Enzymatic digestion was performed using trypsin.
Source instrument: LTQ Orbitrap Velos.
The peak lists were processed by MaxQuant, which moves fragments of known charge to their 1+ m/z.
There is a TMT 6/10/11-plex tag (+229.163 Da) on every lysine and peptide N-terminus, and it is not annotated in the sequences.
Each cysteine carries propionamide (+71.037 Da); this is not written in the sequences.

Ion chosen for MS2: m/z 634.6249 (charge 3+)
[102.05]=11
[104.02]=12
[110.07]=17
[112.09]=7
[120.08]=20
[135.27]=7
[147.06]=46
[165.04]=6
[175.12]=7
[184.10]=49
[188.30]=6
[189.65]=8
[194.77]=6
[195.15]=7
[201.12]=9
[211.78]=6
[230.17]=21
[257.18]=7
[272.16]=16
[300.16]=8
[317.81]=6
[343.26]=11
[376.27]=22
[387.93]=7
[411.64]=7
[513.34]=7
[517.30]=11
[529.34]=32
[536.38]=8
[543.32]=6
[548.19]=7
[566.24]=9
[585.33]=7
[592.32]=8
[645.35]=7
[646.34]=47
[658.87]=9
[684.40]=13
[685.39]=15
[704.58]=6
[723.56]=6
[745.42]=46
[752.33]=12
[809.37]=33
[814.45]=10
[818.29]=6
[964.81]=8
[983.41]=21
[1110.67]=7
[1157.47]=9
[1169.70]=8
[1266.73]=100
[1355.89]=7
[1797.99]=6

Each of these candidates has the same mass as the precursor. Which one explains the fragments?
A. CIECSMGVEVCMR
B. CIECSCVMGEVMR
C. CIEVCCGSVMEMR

Select C (CIEVCCGSVMEMR). b and y ion matches: 3 for A, 3 for B and 9 for C.

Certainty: secure, 99%
Peak assignments: 646.34 b(3) | 745.42 b(4) | 809.37 y(7) | 983.41 y(8) | 230.17 whole tag | 752.33 y(6) | 517.30 b(2) | 102.05 E immonium | 566.24 y(4) | 1157.47 y(9) | 175.12 y(1) | 112.09 R-17 immonium